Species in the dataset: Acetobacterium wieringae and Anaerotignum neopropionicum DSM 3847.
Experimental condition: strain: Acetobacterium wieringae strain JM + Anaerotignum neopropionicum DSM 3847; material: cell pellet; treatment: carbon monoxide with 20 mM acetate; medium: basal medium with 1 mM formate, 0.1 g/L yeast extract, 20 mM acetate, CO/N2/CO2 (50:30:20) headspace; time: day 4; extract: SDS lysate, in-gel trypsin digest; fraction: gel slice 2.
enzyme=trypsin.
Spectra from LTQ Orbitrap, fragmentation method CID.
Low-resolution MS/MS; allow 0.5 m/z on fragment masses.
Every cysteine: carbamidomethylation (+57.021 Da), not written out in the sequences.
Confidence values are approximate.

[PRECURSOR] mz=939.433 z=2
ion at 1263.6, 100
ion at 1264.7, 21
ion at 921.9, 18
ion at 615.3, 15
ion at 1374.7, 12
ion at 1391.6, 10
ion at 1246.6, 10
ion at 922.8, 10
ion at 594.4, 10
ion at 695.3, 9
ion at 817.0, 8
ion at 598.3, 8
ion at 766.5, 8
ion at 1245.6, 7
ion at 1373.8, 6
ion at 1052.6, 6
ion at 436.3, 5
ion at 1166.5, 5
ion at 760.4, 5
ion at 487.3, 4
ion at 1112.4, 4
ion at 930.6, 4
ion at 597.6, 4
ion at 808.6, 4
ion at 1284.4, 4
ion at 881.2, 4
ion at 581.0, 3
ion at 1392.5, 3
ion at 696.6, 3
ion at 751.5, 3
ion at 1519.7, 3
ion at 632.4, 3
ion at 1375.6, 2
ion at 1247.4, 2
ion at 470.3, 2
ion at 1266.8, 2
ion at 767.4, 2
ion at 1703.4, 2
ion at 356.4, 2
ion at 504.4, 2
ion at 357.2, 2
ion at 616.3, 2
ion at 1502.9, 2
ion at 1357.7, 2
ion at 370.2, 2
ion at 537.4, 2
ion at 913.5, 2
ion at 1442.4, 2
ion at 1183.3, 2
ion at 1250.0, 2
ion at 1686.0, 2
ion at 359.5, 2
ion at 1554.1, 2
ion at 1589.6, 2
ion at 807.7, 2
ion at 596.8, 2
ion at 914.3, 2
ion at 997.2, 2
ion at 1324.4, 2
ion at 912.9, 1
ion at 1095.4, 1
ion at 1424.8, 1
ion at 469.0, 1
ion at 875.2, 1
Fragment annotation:
1263.6 → y12
1264.7 → y12 13C
615.3 → b5
1374.7 → y13-NH3
1391.6 → y13
1246.6 → y12-NH3
594.4 → y5
695.3 → y6 or b6-NH3
817.0 → y15²⁺
598.3 → b5-NH3
766.5 → y7
1245.6 → y12-H2O
1373.8 → y13-H2O
1052.6 → y10
436.3 → y3
760.4 → y14²⁺
487.3 → b4
1112.4 → b10
930.6 → prec-H2O²⁺
1284.4 → b12
1392.5 → y13 13C
751.5 → y14-H2O²⁺
1519.7 → y14
632.4 → y12²⁺
1375.6 → y13-NH3 13C
1247.4 → y12-NH3 13C
470.3 → b4-NH3
767.4 → y7 13C
616.3 → b5 13C
ID: MNLQQPNGNDATGTFNR
P(correct): 0.99
Modifications: none
Molecular formula: C76H120N26O28S
Calculated monoisotopic mass: 1876.8486 Da
Cleavages seen: 8 of 16
Measured neutral mass: 1876.851 Da